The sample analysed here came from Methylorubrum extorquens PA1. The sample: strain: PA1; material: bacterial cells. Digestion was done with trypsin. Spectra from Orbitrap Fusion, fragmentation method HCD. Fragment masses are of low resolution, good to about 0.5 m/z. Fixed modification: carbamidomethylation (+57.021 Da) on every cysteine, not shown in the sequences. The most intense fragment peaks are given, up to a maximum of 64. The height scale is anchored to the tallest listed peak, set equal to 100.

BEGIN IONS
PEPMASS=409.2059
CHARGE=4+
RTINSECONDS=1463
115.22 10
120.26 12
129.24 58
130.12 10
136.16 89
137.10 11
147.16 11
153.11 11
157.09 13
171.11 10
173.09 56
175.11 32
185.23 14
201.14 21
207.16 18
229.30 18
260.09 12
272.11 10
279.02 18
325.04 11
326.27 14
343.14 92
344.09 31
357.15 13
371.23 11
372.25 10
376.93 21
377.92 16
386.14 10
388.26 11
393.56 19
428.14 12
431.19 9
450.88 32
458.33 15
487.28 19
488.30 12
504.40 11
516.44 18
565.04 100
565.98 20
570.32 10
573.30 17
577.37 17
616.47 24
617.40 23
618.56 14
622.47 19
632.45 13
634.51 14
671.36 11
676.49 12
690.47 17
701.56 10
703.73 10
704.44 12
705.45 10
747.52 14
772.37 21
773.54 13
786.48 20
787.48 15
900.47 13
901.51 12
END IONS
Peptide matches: {"VGAYDPMKAKDDPAR": 0.99}
Theoretical neutral mass: 1632.7930 Da; Intensity explained: 41%; From protein: Small ribosomal subunit protein bS16 (rpsP, A9W0G1); Protein positions: 37-51; Taxon: Methylorubrum extorquens
Peak annotations: {"a2": 129.24, "immonium Y": 136.16, "b2": 157.09, "y1": 175.11, "y3": 343.14, "y8++": 450.88, "y4 or b9-H2O++": 458.33, "y9++": 516.44, "y10++": 565.04, "y5": 573.30, "y11++": 622.47, "y7": 772.37, "y7 isotope": 773.54, "y8": 900.47}